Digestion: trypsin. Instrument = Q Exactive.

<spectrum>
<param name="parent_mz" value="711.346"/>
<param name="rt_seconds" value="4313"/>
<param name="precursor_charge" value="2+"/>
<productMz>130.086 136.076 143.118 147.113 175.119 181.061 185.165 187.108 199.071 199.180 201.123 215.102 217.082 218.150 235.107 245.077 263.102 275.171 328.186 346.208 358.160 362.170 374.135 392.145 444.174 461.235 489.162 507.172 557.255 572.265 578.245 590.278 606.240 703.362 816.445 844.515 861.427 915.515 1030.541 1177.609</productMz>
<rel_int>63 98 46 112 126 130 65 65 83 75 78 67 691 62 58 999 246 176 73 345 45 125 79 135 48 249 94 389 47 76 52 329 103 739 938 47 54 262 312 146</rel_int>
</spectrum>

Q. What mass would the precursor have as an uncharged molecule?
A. 1420.677 Da, which is the difference m/z − 1.00728 multiplied by 2.

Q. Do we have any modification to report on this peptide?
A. Nope.

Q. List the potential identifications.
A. DEFDVILEAAGDK (prob. 99%)

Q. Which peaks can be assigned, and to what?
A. 130.086 (y1-NH3) | 147.113 (y1) | 187.108 (int(DV-CO)) | 215.102 (int(DV)) | 217.082 (a2) | 235.107 (int(FD-CO)) | 245.077 (b2) | 263.102 (int(FD)) | 328.186 (int(DVI)) | 362.170 (int(FDV)) | 374.135 (b3-H2O) | 392.145 (b3) | 461.235 (y5) | 489.162 (b4-H2O) | 507.172 (b4) | 572.265 (y6-H2O) | 578.245 (a5) | 590.278 (y6) | 606.240 (b5) | 703.362 (y7) | 816.445 (y8) | 915.515 (y9) | 1030.541 (y10) | 1177.609 (y11)

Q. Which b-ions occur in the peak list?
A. b2, b3, b4 and b5.